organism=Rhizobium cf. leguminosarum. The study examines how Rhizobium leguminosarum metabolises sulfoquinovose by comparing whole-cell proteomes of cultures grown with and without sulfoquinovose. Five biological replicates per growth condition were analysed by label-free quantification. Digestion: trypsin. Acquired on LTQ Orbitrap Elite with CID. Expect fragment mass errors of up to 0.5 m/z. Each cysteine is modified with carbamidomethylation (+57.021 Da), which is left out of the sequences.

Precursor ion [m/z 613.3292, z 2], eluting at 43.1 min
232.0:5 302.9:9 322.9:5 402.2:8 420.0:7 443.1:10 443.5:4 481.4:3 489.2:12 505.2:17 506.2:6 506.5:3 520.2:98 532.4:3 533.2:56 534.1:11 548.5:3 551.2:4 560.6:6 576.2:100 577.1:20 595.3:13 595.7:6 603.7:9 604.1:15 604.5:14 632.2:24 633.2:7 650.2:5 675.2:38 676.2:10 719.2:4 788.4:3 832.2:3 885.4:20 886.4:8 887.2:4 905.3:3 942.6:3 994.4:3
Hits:
- EGPGPLVSSVAGR: high, 99%
Matched intensity: 83%
Measured neutral mass: 1224.644 Da
Order taken from the database: E1-G2, P3-G4, G12-R13
Peaks accounted for:
232.0 5 y2
302.9 9 y3
322.9 5 b4-H2O
402.2 8 y4
420.0 7 b5-H2O
443.1 10 y9^2+
443.5 4 unassigned
481.4 3 unassigned
489.2 12 y5
505.2 17 unassigned
506.2 6 unassigned
506.5 3 unassigned
520.2 98 y11^2+
532.4 3 unassigned
533.2 56 b6-H2O
534.1 11 b6-H2O isotope
548.5 3 unassigned
551.2 4 b6
560.6 6 unassigned
576.2 100 y6
577.1 20 y6 isotope
595.3 13 unassigned
595.7 6 unassigned
603.7 9 unassigned
604.1 15 precursor-H2O^2+
604.5 14 unassigned
632.2 24 b7-H2O
633.2 7 b7-H2O isotope
650.2 5 b7
675.2 38 y7
676.2 10 y7 isotope
719.2 4 b8-H2O
788.4 3 y8
832.2 3 unassigned
885.4 20 y9
886.4 8 y9 isotope
887.2 4 unassigned
905.3 3 b10-H2O
942.6 3 unassigned
994.4 3 b11